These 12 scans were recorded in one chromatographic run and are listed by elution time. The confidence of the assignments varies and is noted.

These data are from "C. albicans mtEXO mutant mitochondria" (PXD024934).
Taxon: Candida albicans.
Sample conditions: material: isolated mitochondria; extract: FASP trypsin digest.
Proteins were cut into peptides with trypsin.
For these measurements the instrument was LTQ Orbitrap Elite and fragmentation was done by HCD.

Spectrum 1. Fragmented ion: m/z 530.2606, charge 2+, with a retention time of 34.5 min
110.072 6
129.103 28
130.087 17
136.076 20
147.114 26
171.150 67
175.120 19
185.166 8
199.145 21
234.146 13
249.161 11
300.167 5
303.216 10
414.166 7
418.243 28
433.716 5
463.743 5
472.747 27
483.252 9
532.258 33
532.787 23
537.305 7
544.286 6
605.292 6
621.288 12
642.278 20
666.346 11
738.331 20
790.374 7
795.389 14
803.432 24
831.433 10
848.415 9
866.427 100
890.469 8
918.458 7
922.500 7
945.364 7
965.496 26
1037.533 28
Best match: unknown
Precursor neutral mass: 1058.507 Da

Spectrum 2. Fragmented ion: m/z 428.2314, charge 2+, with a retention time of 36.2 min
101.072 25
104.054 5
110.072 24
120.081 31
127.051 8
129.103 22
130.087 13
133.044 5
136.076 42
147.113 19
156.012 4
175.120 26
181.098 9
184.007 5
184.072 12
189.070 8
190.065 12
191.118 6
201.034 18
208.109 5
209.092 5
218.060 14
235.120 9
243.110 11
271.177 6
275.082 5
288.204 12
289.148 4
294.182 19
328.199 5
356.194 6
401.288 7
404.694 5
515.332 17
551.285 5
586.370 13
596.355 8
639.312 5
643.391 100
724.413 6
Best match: MGAPLNPR
Chance of being right: 0.65
Could also be: another sequence or form - 0.35
Precursor neutral mass: 854.448 Da
Fragment matches: 175.12 -> y(1), 596.36 -> y(5), 724.41 -> y(7), 189.07 -> b(2), 104.05 -> imm(M)

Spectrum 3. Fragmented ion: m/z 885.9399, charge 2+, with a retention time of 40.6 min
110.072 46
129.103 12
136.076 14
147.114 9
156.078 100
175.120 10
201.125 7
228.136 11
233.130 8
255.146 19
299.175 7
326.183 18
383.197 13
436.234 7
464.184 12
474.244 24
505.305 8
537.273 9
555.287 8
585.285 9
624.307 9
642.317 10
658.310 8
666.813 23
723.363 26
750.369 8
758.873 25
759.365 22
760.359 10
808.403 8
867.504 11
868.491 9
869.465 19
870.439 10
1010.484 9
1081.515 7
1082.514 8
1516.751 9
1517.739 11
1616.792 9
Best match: YPNQQEHLAHNIAVH
Chance of being right: 0.75
Could also be: another sequence or form - 0.25
Precursor neutral mass: 1769.865 Da
Fragment matches: 156.08 -> y(1), 255.15 -> y(2), 326.18 -> y(3), 1010.48 -> b(8), 1081.52 -> b(9), 666.81 -> b(11)^2, 723.36 -> b(12)^2, 1516.75 -> b(13), 758.87 -> b(13)^2, 808.40 -> b(14)^2, 658.31 -> b(11)-NH3^2, 750.37 -> b(13)-NH3^2, 233.13 -> a(2), 228.14 -> internal NI, 299.18 -> internal NIA, 436.23 -> internal LAHN, 110.07 -> imm(H), 136.08 -> imm(Y), 1082.51 -> b(9) M+1

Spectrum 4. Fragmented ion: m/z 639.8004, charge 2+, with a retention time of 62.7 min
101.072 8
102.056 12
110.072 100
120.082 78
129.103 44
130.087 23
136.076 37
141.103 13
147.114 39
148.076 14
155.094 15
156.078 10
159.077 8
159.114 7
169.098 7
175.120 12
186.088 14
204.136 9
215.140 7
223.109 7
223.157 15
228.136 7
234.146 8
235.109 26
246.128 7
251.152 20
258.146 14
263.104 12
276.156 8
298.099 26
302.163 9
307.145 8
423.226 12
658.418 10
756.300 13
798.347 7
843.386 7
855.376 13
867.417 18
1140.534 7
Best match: HC(+57.02)ITDEVFEK picked at isotope +1
Chance of being right: 0.99
Could also be: none
Formula: C55H84N14O19S
Explained intensity: 58%
Cleavages seen: 7 of 9
Precursor neutral mass: 1277.586 Da (M+1 peak)
Fragment matches: 147.11 -> y(1), 276.16 -> y(2), 423.23 -> y(3), 867.42 -> y(7), 1140.53 -> y(9), 298.10 -> b(2), 756.30 -> b(6), 855.38 -> b(7), 129.10 -> y(1)-H2O, 130.09 -> y(1)-NH3, 258.15 -> y(2)-H2O, 215.14 -> internal IT, 102.06 -> imm(E), 110.07 -> imm(H), 120.08 -> imm(F)

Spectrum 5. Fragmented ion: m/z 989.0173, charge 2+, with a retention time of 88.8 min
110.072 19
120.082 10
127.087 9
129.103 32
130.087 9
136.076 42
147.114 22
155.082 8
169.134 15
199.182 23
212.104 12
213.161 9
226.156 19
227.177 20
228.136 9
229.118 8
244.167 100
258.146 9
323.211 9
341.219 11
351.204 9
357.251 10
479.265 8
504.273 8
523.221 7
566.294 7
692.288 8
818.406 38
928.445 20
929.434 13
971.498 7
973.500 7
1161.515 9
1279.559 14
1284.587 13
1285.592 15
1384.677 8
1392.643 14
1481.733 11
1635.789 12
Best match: ILNPGPVQSNYGSEYIPK picked at isotope +1
Chance of being right: 0.90
Could also be: none
Formula: C90H138N22O28
Explained intensity: 70%
Cleavages seen: 8 of 17
Precursor neutral mass: 1976.020 Da (M+1 peak)
Fragment matches: 147.11 -> y(1), 244.17 -> y(2), 357.25 -> y(3), 1285.59 -> y(11), 1384.68 -> y(12), 1481.73 -> y(13), 1635.79 -> y(15), 818.41 -> y(15)^2, 227.18 -> b(2), 341.22 -> b(3), 129.10 -> y(1)-H2O, 130.09 -> y(1)-NH3, 226.16 -> y(2)-H2O, 323.21 -> b(3)-H2O, 199.18 -> a(2), 127.09 -> internal PG-CO, 155.08 -> internal PG, 212.10 -> internal NP, 228.14 -> internal LN, 351.20 -> internal PGPV, 479.27 -> internal PGPVQ, 566.29 -> internal PGPVQS, 136.08 -> imm(Y)

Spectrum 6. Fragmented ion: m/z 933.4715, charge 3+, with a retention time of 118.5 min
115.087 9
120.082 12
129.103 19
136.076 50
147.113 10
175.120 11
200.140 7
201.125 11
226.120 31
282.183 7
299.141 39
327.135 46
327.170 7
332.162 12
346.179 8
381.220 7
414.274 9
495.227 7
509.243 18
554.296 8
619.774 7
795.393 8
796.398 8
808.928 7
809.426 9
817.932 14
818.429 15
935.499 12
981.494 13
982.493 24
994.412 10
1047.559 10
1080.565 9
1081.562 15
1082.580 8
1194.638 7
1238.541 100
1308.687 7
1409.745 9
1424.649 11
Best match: GTGKPDSAAVC(+57.02)ILESFDPNDIQHPVK picked at isotope +3
Chance of being right: 0.50
Could also be: LSDVFDLLM(+15.99)ELINEEVVMSSRPSR picked at isotope +3 - 0.05; another sequence or form - 0.45
The fragments do not clearly separate these candidates.
Precursor neutral mass: 2797.393 Da (M+3 peak)
Fragment matches (first sequence): 147.11 -> y(1), 1047.56 -> y(9), 129.10 -> y(1)-H2O, 327.17 -> b(4)-NH3, 120.08 -> imm(F)

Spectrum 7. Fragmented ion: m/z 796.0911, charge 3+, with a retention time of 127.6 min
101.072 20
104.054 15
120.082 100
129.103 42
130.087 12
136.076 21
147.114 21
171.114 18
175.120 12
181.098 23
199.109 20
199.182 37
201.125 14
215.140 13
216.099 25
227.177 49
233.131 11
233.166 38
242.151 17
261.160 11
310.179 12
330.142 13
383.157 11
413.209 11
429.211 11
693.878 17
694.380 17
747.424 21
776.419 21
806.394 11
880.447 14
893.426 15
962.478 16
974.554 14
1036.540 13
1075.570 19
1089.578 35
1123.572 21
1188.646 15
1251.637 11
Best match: FLGDEKPLLGGSPYQINFVYK picked at isotope +1
Chance of being right: 0.40
Could also be: another sequence or form - 0.60
Precursor neutral mass: 2385.251 Da (M+1 peak)
Fragment matches: 147.11 -> y(1), 310.18 -> y(2), 261.16 -> b(2), 129.10 -> y(1)-H2O, 130.09 -> y(1)-NH3, 233.17 -> a(2), 101.07 -> imm(Q), 120.08 -> imm(F), 136.08 -> imm(Y)

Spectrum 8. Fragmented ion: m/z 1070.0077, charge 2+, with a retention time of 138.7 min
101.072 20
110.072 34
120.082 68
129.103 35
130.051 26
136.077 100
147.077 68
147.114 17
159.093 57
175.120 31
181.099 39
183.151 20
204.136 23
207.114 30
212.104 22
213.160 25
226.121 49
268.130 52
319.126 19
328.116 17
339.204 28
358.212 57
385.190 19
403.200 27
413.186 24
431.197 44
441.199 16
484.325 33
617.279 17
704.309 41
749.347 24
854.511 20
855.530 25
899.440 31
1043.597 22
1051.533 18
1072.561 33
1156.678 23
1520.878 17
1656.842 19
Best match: VIYENGSVDDFPQLLEGDQ picked at isotope +1
Chance of being right: 0.40
Could also be: another sequence or form - 0.60
Precursor neutral mass: 2138.001 Da (M+1 peak)
Fragment matches: 147.08 -> y(1), 319.13 -> y(3), 899.44 -> y(8), 213.16 -> b(2), 130.05 -> y(1)-NH3, 358.21 -> b(3)-H2O, 339.20 -> internal PQL, 101.07 -> imm(Q), 120.08 -> imm(F), 136.08 -> imm(Y)

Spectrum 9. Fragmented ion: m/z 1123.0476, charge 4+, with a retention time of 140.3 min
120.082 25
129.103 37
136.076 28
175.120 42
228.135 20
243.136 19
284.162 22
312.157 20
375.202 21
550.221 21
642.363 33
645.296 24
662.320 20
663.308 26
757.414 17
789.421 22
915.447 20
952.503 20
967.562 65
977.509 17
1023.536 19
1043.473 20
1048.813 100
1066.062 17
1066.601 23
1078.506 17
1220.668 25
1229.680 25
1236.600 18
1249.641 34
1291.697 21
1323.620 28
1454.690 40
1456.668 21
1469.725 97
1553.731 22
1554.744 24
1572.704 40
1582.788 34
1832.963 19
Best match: IFNTGEINIEVLPPVSTSDWETHEDVTNAC(+57.02)NNIRDDMIK picked at isotope +2
Chance of being right: 0.55
Could also be: another sequence or form - 0.45
Precursor neutral mass: 4488.161 Da (M+2 peak)
Fragment matches: 1572.70 -> y(27)^2, 1048.81 -> y(27)^3, 375.20 -> b(3), 662.32 -> b(6), 129.10 -> y(1)-H2O, 645.30 -> b(6)-NH3, 120.08 -> imm(F)

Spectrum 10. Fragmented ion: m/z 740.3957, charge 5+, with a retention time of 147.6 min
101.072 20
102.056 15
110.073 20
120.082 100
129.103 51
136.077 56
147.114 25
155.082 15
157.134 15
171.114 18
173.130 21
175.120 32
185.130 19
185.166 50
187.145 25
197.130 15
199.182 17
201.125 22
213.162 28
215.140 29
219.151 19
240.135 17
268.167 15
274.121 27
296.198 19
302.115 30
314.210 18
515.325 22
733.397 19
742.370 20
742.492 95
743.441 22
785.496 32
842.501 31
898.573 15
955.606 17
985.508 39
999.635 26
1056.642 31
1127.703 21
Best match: unknown
Precursor neutral mass: 3696.942 Da

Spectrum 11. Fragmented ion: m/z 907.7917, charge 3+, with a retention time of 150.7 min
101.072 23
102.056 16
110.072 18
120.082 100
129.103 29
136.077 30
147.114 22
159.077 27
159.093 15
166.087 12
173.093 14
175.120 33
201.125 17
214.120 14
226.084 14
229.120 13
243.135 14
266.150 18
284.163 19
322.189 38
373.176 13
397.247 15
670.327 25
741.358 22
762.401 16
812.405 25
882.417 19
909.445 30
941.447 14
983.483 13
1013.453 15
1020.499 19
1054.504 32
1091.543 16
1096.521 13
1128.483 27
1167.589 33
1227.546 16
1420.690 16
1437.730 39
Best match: GPINDVNNVEQFLLANGYSSDNIVK picked at isotope +1
Chance of being right: 0.25
Could also be: GPINDVN(+0.98)NVEQFLLANGYSSDNIVK - 0.10; GPIN(+0.98)DVNNVEQFLLANGYSSDNIVK - 0.10; GPINDVNN(+0.98)VEQFLLANGYSSDNIVK - 0.10; another sequence or form - 0.45
Either deamidation, or the instrument picked a heavier isotope.
Precursor neutral mass: 2720.353 Da (M+1 peak)
Fragment matches (first sequence): 147.11 -> y(1), 762.40 -> y(7), 1096.52 -> y(10), 129.10 -> y(1)-H2O, 1054.50 -> y(19)-NH3^2, 101.07 -> imm(Q), 102.06 -> imm(E), 120.08 -> imm(F), 136.08 -> imm(Y)

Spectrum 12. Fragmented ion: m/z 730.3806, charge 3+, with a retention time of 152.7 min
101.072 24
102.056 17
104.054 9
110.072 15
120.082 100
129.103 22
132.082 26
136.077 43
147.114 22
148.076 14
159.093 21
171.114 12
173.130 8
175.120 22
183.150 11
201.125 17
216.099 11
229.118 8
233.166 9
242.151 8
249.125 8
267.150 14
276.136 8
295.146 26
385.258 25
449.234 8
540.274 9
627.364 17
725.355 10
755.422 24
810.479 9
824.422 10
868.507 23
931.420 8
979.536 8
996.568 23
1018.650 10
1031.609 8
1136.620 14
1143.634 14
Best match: QSLLDMENLFQLQNQPIR picked at isotope +2
Chance of being right: 0.70
Could also be: QSLLDMEN(+0.98)LFQLQNQPIR picked at isotope +1 - 0.25
Either deamidation, or the instrument picked a heavier isotope.
Precursor neutral mass: 2188.120 Da (M+2 peak)
Fragment matches (first sequence): 175.12 -> y(1), 385.26 -> y(3), 627.36 -> y(5), 755.42 -> y(6), 868.51 -> y(7), 996.57 -> y(8), 1143.63 -> y(9), 216.10 -> b(2), 931.42 -> b(8), 979.54 -> y(8)-NH3, 540.27 -> b(5)-NH3, 101.07 -> a(1), 173.13 -> internal SL-CO, 201.13 -> internal SL, 229.12 -> internal LD, 242.15 -> internal QL, 276.14 -> internal FQ, 102.06 -> imm(E), 104.05 -> imm(M), 120.08 -> imm(F)